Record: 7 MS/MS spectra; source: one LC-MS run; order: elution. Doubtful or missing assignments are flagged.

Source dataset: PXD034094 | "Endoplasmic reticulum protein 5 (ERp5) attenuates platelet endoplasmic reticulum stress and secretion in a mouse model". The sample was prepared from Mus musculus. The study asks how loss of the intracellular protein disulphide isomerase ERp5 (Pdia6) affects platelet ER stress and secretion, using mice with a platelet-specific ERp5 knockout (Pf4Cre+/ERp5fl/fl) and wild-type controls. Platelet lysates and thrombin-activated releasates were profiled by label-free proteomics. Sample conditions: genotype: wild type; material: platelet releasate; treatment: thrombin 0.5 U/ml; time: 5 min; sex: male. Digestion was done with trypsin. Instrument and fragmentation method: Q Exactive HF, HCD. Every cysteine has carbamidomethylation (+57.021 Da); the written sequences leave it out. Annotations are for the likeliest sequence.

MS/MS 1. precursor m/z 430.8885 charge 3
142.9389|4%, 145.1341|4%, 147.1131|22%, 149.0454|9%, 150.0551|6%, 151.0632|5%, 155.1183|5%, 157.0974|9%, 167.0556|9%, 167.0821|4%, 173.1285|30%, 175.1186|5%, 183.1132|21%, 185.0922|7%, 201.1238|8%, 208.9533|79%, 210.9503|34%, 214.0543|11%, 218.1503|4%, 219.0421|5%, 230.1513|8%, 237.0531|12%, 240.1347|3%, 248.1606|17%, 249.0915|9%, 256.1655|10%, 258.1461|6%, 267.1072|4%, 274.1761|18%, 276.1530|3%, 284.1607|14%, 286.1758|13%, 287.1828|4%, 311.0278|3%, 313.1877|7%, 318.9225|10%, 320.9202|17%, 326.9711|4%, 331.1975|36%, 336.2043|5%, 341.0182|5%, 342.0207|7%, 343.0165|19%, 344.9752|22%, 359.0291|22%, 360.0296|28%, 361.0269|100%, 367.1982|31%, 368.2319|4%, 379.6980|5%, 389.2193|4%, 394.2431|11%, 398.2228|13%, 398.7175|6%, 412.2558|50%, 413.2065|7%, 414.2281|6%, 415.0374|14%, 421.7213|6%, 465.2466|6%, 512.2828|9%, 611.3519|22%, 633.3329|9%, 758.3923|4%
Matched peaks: nothing assigned
Likeliest peptide: unknown

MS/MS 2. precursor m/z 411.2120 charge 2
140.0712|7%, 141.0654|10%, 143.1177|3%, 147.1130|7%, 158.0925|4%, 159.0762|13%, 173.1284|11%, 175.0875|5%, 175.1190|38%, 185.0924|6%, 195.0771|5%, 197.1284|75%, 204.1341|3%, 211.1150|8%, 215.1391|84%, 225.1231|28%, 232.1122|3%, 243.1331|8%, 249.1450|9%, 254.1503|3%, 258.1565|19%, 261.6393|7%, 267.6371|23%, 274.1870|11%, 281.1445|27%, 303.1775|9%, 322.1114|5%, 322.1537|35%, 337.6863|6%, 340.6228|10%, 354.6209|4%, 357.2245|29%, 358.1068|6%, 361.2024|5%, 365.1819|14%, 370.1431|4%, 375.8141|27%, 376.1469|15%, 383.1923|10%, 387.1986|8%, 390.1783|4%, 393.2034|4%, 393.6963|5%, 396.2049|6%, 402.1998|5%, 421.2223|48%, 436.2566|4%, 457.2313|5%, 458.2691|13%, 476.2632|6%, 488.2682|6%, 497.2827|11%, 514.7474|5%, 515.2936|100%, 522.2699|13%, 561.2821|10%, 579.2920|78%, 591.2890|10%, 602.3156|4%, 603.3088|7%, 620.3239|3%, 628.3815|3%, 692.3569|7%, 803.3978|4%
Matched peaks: {"175.1190": "y1 +R", "322.1537": "y2 +M(ox)", "421.2223": "y3 +V", "522.2699": "y4 +T", "261.6393": "y4(2+)", "579.2920": "y5 +G", "243.1331": "b2 +EL", "158.0925": "y1-NH3", "258.1565": "y2-CH4SO", "357.2245": "y3-CH4SO", "458.2691": "y4-CH4SO", "515.2936": "y5-CH4SO", "561.2821": "y5-H2O", "281.1445": "y5-H2O(2+)", "628.3815": "y6-CH4SO", "337.6863": "y6-H2O(2+)", "225.1231": "b2-H2O", "383.1923": "b4-H2O", "215.1391": "a2", "141.0654": "int. GT-H2O", "159.0762": "int. GT"}
Likeliest peptide: ELGTVM(ox)R
Estimated confidence: 0.90

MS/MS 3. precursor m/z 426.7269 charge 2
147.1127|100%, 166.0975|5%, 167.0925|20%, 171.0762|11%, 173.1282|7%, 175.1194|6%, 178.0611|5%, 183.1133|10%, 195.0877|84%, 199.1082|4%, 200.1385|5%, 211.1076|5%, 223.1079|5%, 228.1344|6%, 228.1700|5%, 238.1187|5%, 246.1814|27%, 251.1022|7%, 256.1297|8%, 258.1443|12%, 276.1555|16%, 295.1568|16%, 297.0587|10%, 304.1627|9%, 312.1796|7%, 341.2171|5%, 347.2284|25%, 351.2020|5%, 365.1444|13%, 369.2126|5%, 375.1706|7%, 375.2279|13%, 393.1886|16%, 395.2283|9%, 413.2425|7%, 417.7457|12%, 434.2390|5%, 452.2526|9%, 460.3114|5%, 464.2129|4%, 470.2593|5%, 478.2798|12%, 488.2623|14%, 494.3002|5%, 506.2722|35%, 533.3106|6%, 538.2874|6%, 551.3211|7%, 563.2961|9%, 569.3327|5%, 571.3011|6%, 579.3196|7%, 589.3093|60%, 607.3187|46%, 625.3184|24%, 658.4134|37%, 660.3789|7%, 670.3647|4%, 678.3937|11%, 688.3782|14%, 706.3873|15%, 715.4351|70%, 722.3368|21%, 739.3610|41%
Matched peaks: {"147.1127": "y1 +K", "276.1555": "y2 +E", "375.2279": "y3 +V", "538.2874": "y4 +Y", "625.3184": "y5 +S", "739.3610": "y6 +N", "228.1344": "b2 +IN", "258.1443": "y2-H2O", "722.3368": "y6-NH3", "211.1076": "b2-NH3", "200.1385": "a2", "365.1444": "int. NSY", "464.2129": "int. NSYV"}
Likeliest peptide: INSYVEK
Estimated confidence: 0.95

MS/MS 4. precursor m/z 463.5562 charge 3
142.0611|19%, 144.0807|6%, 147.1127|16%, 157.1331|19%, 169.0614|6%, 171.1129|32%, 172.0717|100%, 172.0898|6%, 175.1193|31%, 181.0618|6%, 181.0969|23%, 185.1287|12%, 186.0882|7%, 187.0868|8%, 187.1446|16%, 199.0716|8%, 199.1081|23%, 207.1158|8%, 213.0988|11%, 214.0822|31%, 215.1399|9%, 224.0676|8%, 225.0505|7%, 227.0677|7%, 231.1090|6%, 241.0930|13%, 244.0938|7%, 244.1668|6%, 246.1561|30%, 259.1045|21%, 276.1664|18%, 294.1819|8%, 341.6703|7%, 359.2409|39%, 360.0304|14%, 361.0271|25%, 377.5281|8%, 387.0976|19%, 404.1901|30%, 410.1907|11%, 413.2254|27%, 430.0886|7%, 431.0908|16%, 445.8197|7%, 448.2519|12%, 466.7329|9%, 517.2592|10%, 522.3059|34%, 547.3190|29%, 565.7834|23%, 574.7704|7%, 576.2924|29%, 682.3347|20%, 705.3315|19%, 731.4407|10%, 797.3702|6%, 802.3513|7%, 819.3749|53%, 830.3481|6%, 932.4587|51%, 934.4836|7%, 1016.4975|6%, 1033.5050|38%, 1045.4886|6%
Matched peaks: nothing assigned
Likeliest peptide: no peptide assigned

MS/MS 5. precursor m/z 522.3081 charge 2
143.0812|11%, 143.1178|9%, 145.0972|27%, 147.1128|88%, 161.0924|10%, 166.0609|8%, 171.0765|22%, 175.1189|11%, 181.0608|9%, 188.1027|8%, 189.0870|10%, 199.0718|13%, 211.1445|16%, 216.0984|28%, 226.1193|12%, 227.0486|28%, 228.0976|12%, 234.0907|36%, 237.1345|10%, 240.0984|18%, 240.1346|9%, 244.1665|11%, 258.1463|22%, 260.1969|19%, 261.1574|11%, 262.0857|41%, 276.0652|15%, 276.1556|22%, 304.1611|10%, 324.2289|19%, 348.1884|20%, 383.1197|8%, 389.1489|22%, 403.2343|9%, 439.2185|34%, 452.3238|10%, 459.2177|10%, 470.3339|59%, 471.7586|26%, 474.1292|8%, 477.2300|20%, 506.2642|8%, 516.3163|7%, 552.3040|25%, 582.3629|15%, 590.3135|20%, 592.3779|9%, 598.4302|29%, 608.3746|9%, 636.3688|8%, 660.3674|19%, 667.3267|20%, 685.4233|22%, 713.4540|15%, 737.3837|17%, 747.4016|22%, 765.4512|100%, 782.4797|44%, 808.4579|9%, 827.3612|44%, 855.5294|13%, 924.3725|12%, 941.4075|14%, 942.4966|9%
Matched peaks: {"147.1128": "y1 +K", "244.1665": "y2 +P", "685.4233": "y6", "855.5294": "y8 +GI", "189.0870": "b2 +ST", "171.0765": "b2-H2O", "228.0976": "b3-H2O", "161.0924": "a2"}
Likeliest peptide: STGIEAIKPK
Estimated confidence: 0.45
Not ruled out: something else (prob. 0.55)
Likely also present: TNCDLYEK (2+, m/z 521.73): b2 216.0984, y2 276.1556, y3 439.2185, y4 552.3040, y5 667.3267, y6 827.3612, y7 941.4075

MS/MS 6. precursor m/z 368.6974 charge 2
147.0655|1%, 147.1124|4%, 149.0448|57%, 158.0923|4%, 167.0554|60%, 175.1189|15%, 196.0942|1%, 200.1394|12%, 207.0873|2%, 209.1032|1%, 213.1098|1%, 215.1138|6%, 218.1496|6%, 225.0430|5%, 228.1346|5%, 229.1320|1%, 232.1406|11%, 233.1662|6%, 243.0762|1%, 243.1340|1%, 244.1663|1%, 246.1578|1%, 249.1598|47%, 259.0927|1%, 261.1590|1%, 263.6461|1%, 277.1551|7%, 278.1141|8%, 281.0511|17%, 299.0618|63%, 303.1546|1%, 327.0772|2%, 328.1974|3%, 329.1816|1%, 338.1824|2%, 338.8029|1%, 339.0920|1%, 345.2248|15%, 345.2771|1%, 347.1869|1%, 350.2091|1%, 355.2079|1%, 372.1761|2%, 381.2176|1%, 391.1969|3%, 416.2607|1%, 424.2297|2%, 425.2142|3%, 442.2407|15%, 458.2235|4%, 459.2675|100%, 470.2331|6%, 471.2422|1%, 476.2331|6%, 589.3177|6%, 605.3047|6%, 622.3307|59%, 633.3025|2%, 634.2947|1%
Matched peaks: nothing assigned
Likeliest peptide: no peptide assigned

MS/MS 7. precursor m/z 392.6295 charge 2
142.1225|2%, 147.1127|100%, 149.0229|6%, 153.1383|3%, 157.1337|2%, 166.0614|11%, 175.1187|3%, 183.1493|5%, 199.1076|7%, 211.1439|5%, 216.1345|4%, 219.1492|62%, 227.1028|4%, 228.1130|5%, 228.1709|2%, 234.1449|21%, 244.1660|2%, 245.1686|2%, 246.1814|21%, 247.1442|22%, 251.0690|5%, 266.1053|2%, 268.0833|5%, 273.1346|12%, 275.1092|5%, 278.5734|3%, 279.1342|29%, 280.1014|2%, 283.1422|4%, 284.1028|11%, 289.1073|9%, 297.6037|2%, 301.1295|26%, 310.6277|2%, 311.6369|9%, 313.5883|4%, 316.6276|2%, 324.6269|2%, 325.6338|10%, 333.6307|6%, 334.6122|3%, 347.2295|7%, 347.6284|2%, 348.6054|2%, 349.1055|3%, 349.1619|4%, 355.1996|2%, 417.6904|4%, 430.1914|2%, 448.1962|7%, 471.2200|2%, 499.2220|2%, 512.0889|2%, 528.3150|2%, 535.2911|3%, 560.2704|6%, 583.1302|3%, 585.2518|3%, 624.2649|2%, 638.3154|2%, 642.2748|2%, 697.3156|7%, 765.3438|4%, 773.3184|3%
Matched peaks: nothing assigned
Likeliest peptide: not identified